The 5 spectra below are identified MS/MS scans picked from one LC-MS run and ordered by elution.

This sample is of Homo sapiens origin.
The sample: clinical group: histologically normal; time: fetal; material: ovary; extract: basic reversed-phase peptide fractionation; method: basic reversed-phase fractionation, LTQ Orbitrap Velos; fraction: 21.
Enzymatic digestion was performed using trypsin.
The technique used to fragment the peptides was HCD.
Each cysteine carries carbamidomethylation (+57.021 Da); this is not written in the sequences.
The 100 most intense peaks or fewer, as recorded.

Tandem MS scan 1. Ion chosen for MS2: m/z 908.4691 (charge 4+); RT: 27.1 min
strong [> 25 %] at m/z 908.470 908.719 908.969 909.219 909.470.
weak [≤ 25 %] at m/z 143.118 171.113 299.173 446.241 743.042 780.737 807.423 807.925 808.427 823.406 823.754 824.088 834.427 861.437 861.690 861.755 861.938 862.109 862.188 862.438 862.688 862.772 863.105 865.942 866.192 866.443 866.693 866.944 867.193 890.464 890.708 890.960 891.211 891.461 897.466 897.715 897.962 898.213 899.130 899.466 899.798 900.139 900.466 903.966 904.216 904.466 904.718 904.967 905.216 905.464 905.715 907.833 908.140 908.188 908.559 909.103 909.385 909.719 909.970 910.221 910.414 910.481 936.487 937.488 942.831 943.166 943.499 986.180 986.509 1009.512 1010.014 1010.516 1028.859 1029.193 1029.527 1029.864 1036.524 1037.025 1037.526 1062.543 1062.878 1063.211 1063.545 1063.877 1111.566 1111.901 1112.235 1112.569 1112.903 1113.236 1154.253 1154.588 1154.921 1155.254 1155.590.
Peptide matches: {"AVQFTEEKLGQAEKTELDAHLENLLSKAECTK": 0.99}
Mods: only the fixed ones | Cleavages seen: 11 of 31 | Taxon: Homo sapiens
Peak identities: 143.118 a2, 171.113 b2, 299.173 b3, 446.241 b4, 807.423 y14^2+, 807.925 y14^2+ M+1, 808.427 y14^2+ M+2, 823.406 y7, 861.437 b23^3+, 865.942 y30^4+, 866.192 y30^4+ M+1, 866.443 y30^4+ M+2, 866.693 y30^4+ M+3, 890.708 y31^4+, 890.960 y31^4+ M+1, 891.211 y31^4+ M+2, 891.461 y31^4+ M+3, 899.130 b24^3+, 899.466 b24^3+ M+1, 899.798 b24^3+ M+2, 900.139 b24^3+ M+3, 903.966 prec-H2O^4+, 904.216 prec-NH3^4+, 904.466 prec-NH3^4+ M+1, 904.718 prec-NH3^4+ M+2, 904.967 prec-NH3^4+ M+3, 908.470 prec^4+, 908.719 prec^4+ M+1, 908.969 prec^4+ M+2, 909.219 prec^4+ M+3, 936.487 y8, 937.488 y8 M+1, 942.831 y25^3+, 943.166 y25^3+ M+1, 943.499 y25^3+ M+2, 1009.512 b18^2+, 1010.014 b18^2+ M+1, 1010.516 b18^2+ M+2, 1028.859 y27^3+, 1029.193 y27^3+ M+1, 1029.527 y27^3+ M+2, 1029.864 y27^3+ M+3, 1036.524 y18^2+, 1037.025 y18^2+ M+1, 1037.526 y18^2+ M+2, 1062.543 y28^3+, 1062.878 y28^3+ M+1, 1063.211 y28^3+ M+2, 1063.545 y28^3+ M+3, 1111.566 y29^3+, 1111.901 y29^3+ M+1, 1112.235 y29^3+ M+2, 1112.569 y29^3+ M+3, 1154.253 y30^3+, 1154.588 y30^3+ M+1, 1154.921 y30^3+ M+2, 1155.254 y30^3+ M+3

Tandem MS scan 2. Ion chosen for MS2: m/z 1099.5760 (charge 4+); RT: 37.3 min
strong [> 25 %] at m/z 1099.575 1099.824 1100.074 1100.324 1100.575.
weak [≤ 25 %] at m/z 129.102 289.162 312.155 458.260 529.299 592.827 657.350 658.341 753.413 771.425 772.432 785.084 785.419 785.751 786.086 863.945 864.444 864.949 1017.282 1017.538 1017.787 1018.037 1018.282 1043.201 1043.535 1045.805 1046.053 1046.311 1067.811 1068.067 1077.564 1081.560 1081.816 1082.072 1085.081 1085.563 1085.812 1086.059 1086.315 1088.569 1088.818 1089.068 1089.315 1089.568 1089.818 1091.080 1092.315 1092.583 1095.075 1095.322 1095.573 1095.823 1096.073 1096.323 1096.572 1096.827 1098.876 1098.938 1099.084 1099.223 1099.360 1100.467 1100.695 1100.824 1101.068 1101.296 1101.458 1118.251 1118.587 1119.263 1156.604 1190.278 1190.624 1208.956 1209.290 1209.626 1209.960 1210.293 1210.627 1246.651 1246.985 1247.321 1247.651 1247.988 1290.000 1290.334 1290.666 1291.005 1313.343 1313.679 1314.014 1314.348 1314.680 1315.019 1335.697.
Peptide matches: {"ESLKAELGTDLLSQLSLEDQKRVDALNDEIRQLQQENR": 0.90}
Mods: none | Cleavages seen: 10 of 37 | Taxon: Homo sapiens
Peak identities: 289.162 y2, 312.155 b3-H2O, 458.260 b4, 529.299 b5, 592.827 y9^2+, 657.350 y10^2+, 658.341 b6, 753.413 b7-H2O, 771.425 b7, 772.432 b7 M+1, 785.084 y19^3+, 785.419 y19^3+ M+1, 785.751 y19^3+ M+2, 786.086 y19^3+ M+3, 863.945 y14^2+, 864.444 y14^2+ M+1, 864.949 y14^2+ M+2, 1017.282 y35^4+, 1017.538 y35^4+ M+1, 1017.787 y35^4+ M+2, 1018.037 y35^4+ M+3, 1095.075 prec-H2O^4+, 1095.322 prec-NH3^4+, 1095.573 prec-NH3^4+ M+1, 1095.823 prec-NH3^4+ M+2, 1096.073 prec-NH3^4+ M+3, 1099.575 prec^4+, 1099.824 prec^4+ M+1, 1100.074 prec^4+ M+2, 1100.324 prec^4+ M+3, 1208.956 y31^3+, 1209.290 y31^3+ M+1, 1209.626 y31^3+ M+2, 1209.960 y31^3+ M+3, 1246.651 y32^3+, 1246.985 y32^3+ M+1, 1247.321 y32^3+ M+2, 1247.651 y32^3+ M+3, 1313.343 y34^3+, 1313.679 y34^3+ M+1, 1314.014 y34^3+ M+2, 1314.348 y34^3+ M+3

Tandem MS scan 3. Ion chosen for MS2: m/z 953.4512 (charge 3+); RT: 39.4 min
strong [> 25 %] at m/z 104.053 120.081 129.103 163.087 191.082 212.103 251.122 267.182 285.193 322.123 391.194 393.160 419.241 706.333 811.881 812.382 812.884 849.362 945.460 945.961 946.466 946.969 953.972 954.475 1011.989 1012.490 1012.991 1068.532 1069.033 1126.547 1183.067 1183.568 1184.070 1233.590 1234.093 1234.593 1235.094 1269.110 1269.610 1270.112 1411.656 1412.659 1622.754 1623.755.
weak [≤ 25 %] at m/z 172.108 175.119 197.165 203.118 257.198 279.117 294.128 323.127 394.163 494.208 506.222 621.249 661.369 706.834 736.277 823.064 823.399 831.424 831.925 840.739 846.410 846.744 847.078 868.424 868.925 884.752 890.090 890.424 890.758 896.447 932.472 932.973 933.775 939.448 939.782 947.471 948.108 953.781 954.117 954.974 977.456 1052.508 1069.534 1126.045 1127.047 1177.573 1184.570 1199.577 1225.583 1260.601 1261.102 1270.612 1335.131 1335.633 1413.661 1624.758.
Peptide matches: {"(carb)-FMATNDLMTELQKDSIKLDDDSER": 0.99}
Mods: carbamylation on the N-terminus | Cleavages seen: 16 of 23 | Taxon: Homo sapiens
Peak identities: 104.053 immonium M, 120.081 immonium F, 163.087 a1, 175.119 y1, 191.082 b1, 294.128 a2, 322.123 b2, 323.127 b2 M+1, 391.194 y3, 393.160 b3, 394.163 b3 M+1, 494.208 b4, 506.222 y4, 621.249 y5, 736.277 y6, 831.424 y14^2+, 831.925 y14^2+ M+1, 846.410 y22^3+, 846.744 y22^3+ M+1, 847.078 y22^3+ M+2, 849.362 y7, 890.090 y23^3+, 890.424 y23^3+ M+1, 890.758 y23^3+ M+2, 977.456 y8, 1011.989 y17^2+, 1012.490 y17^2+ M+1, 1012.991 y17^2+ M+2, 1068.532 y18^2+, 1069.033 y18^2+ M+1, 1069.534 y18^2+ M+2, 1126.045 y19^2+, 1126.547 y19^2+ M+1, 1127.047 y19^2+ M+2, 1177.573 y10, 1183.067 y20^2+, 1183.568 y20^2+ M+1, 1184.070 y20^2+ M+2, 1184.570 y20^2+ M+3, 1233.590 y21^2+, 1234.093 y21^2+ M+1, 1234.593 y21^2+ M+2, 1235.094 y21^2+ M+3, 1260.601 y22-NH3^2+, 1261.102 y22-NH3^2+ M+1, 1269.110 y22^2+, 1269.610 y22^2+ M+1, 1270.112 y22^2+ M+2, 1270.612 y22^2+ M+3

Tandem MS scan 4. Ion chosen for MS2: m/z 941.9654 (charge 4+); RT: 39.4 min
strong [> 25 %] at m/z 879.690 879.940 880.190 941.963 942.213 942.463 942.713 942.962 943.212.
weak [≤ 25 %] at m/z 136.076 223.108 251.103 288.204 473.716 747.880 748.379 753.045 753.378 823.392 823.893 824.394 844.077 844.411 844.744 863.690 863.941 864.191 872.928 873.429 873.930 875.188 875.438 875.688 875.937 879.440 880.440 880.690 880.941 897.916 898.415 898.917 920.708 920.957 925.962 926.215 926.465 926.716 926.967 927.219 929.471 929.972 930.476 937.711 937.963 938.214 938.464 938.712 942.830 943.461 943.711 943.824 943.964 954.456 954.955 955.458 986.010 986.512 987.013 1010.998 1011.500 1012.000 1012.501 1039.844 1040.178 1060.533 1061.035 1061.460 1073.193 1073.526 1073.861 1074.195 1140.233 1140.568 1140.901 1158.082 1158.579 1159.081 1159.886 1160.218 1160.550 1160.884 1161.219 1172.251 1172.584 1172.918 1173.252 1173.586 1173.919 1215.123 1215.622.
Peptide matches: {"SYPSLTTKVEESGEHVILGTGELYLDCVM(ox)HDLR": 0.99}
Mods: oxidation on M29 | Cleavages seen: 12 of 32 | Taxon: Homo sapiens
Peak identities: 136.076 immonium Y, 223.108 a2, 251.103 b2, 288.204 y2, 473.716 y7^2+, 753.045 y19^3+, 753.378 y19^3+ M+1, 823.392 b15^2+, 823.893 b15^2+ M+1, 824.394 b15^2+ M+2, 844.077 y22^3+, 844.411 y22^3+ M+1, 844.744 y22^3+ M+2, 872.928 b16^2+, 873.429 b16^2+ M+1, 873.930 b16^2+ M+2, 879.440 y31^4+, 879.690 y31^4+ M+1, 879.940 y31^4+ M+2, 880.190 y31^4+ M+3, 897.916 y15^2+, 898.415 y15^2+ M+1, 898.917 y15^2+ M+2, 925.962 prec-CH4SO^4+, 926.215 prec-CH4SO^4+ M+1, 926.465 prec-CH4SO^4+ M+2, 926.716 prec-CH4SO^4+ M+3, 929.471 b17^2+, 929.972 b17^2+ M+1, 930.476 b17^2+ M+2, 937.711 prec-NH3^4+, 937.963 prec-NH3^4+ M+1, 938.214 prec-NH3^4+ M+2, 938.464 prec-NH3^4+ M+3, 941.963 prec^4+, 942.213 prec^4+ M+1, 942.463 prec^4+ M+2, 942.713 prec^4+ M+3, 954.456 y16^2+, 954.955 y16^2+ M+1, 955.458 y16^2+ M+2, 986.010 b18^2+, 986.512 b18^2+ M+1, 987.013 b18^2+ M+2, 1010.998 y17^2+, 1011.500 y17^2+ M+1, 1012.000 y17^2+ M+2, 1012.501 y17^2+ M+3, 1060.533 y18^2+, 1061.035 y18^2+ M+1, 1061.460 y8, 1073.193 y28^3+, 1073.526 y28^3+ M+1, 1073.861 y28^3+ M+2, 1074.195 y28^3+ M+3, 1158.082 b22^2+, 1158.579 b22^2+ M+1, 1159.081 b22^2+ M+2, 1159.886 b31^3+, 1160.218 b31^3+ M+1, 1160.550 b31^3+ M+2, 1160.884 b31^3+ M+3, 1172.251 y31^3+, 1172.584 y31^3+ M+1, 1172.918 y31^3+ M+2, 1173.252 y31^3+ M+3

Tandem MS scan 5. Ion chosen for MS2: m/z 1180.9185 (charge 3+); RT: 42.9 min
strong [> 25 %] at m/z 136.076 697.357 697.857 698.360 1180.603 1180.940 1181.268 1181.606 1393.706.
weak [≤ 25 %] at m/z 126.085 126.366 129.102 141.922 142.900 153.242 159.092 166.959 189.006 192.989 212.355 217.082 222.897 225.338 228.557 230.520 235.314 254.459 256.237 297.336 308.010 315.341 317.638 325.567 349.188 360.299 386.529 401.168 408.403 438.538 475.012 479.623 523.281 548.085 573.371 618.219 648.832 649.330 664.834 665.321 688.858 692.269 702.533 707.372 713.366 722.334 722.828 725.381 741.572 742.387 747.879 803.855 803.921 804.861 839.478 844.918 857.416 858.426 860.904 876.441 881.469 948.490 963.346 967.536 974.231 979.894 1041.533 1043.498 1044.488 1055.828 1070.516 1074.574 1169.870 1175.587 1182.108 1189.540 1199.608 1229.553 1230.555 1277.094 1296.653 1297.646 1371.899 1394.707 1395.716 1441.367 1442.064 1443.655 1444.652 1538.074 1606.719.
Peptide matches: {"(pyro)-QFLRDVDWGEVDYLIVDTPPGTSDEHLSVVR": 0.90}
Mods: cyclisation to pyroglutamate on the N-terminus | Cleavages seen: 13 of 30 | Taxon: Homo sapiens
Peak identities: 136.076 immonium Y, 159.092 immonium W, 217.082 internal-DT, 401.168 internal-GEVD, 573.371 y5, 648.832 y12^2+, 649.330 y12^2+ M+1, 697.357 y13^2+, 697.857 y13^2+ M+1, 698.360 y13^2+ M+2, 722.334 b12^2+, 742.387 b6, 747.879 y14^2+, 803.855 b13^2+, 839.478 y7, 857.416 b7, 858.426 b7 M+1, 1041.533 y9, 1043.498 b8, 1199.608 y11, 1229.553 b10, 1230.555 b10 M+1, 1296.653 y12, 1297.646 y12 M+1, 1393.706 y13, 1394.707 y13 M+1, 1395.716 y13 M+2, 1443.655 b12, 1444.652 b12 M+1, 1606.719 b13